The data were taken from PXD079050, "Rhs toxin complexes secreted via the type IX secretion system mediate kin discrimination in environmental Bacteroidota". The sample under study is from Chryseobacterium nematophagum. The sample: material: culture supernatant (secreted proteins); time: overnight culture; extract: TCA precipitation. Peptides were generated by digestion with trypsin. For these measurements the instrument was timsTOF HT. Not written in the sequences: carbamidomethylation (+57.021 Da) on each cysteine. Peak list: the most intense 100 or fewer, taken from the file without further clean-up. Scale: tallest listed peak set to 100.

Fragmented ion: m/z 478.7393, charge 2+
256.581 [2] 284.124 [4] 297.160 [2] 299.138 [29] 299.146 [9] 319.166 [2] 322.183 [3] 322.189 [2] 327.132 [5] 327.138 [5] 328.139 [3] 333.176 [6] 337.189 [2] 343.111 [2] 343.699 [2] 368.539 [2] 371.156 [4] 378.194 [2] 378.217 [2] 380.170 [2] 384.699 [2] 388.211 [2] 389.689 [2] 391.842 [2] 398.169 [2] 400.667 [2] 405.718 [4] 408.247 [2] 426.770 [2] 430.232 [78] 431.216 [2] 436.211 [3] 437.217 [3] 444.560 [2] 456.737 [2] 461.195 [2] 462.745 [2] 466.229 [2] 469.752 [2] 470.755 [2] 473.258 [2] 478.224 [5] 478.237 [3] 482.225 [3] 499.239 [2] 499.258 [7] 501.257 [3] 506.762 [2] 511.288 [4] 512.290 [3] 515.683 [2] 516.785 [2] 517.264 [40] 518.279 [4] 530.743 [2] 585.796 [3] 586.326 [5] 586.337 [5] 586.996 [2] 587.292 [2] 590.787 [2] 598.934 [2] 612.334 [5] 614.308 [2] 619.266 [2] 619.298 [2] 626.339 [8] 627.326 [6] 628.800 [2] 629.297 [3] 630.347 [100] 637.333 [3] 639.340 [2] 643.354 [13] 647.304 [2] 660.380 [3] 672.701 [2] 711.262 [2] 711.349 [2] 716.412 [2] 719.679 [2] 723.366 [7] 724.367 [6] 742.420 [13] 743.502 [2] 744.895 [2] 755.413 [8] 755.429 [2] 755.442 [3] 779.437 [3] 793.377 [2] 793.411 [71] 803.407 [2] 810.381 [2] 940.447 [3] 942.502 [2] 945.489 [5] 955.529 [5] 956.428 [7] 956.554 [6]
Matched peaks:
ion	m/z
y3 +GEK	333.176
y4 +P	430.232
y5 +S	517.264
y6 +L	630.347
y7 +Y	793.411
b2 +YY	327.132
b7	810.381
y5-H2O	499.258
y6-H2O	612.334
a2	299.138
int(PGE)	284.124
int(SPGE)	371.156
Candidates, best first:
1) YYLSPGEK 99%
Mods: none | Calculated mass: 955.4651 Da | Precursor mass error: -1.1 ppm | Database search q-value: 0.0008 | Protein match: Porin family protein (D1631_16400, A0A3M7TJD5) | Location: 94-101 | Precursor neutral mass: 955.464 Da | Order taken from the database: G6-E7